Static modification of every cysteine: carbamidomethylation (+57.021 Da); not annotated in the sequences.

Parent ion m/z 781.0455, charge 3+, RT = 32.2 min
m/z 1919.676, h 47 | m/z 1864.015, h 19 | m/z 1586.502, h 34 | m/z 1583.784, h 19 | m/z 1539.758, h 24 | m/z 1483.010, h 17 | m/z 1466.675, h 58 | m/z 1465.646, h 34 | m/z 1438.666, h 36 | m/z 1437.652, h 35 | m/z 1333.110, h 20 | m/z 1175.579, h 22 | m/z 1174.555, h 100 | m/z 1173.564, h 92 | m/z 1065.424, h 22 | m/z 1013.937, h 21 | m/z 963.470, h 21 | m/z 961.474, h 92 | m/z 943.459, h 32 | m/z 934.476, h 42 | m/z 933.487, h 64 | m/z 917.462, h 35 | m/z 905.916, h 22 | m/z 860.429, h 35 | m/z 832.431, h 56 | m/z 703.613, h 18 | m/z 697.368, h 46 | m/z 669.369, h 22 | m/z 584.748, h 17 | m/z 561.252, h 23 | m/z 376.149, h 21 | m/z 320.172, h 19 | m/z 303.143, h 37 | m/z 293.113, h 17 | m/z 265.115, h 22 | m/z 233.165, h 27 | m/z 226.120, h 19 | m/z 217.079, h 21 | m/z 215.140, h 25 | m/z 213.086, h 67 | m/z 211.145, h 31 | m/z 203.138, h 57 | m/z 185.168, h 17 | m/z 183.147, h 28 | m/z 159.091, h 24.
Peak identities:
203.138,y2 +LA
320.172,b2 +YR
697.368,b5 +LTY
860.429,b6 +Y
961.474,b7 +T
1173.564,b9 +PD
1465.646,b11 +YE
303.143,b2-NH3
943.459,b7-H2O
669.369,a5
832.431,a6
933.487,a7
376.149,int(PDY)
Best hit: YRLTYYTPDYETKDTDILA
ID confidence: 0.90
Calculated monoisotopic mass: 2340.1162 Da; Mass error: -0.6 ppm; Backbone bonds with an ion: 7 of 18; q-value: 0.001

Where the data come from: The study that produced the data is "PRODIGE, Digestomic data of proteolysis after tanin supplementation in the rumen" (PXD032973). The material is from Medicago x varia. Digestion protocol: none (no protease).